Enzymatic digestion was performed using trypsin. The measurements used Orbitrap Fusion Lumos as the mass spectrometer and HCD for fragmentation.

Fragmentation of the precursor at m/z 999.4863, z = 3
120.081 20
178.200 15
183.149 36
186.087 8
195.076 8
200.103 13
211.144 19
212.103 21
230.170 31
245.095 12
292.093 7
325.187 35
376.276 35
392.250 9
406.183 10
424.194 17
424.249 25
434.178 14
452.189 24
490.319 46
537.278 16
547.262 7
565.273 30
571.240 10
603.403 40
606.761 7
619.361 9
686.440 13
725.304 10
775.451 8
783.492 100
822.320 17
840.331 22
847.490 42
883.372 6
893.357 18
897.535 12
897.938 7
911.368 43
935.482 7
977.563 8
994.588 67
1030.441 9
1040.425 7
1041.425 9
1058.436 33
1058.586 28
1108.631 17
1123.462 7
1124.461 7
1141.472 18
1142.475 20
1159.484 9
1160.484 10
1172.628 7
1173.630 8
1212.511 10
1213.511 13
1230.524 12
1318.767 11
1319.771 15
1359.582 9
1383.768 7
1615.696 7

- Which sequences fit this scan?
  EANHLC(cam)DAFTAQAGQPINPNPM(ox)LNK(tmt) - 0.95

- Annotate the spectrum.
  y5-CH4SO = 783.492; y7-CH4SO = 994.588; y2 = 490.319; b8 = 911.368; y5 = 847.490; y3 = 603.403; int. PI-CO = 183.149; y1 = 376.276; int. PIN = 325.187; b9 = 1058.436; tag ion = 230.170; b5 = 565.273; y7 = 1058.586; y5++ = 424.249; b4 = 452.189; b7 = 840.331; int. NP = 212.103; b10-H2O isotope = 1142.475; Imm-F = 120.081; int. PI = 211.144; b8-H2O = 893.357; b10-H2O = 1141.472; b7-H2O = 822.320; y8-CH4SO = 1108.631; a4 = 424.194; a5 = 537.278; y10-CH4SO isotope = 1319.771; b4-H2O = 434.178; b11-H2O isotope = 1213.511; y4-CH4SO = 686.440; int. AQ = 200.103; b11 = 1230.524; int. PM(ox) = 245.095; y6-CH4SO = 897.535; y10-CH4SO = 1318.767; b10-H2O++ = 571.240; b6 = 725.304; b11-H2O = 1212.511; b10 isotope = 1160.484; b10 = 1159.484; a9 = 1030.441; y5-CH4SO++ = 392.250; b9-H2O isotope = 1041.425; y8 isotope = 1173.630; int. AN = 186.087; b5-H2O = 547.262; b9-H2O = 1040.425; y8 = 1172.628; b11-H2O++ = 606.761; a8 = 883.372

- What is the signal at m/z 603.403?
  The annotation at m/z 603.403 is y3, which stands for the last 3 residues (LNK), charge 1+.

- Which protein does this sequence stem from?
  Cytochrome P450 2D9 (Cyp2d9, P11714), residues 159 to 183.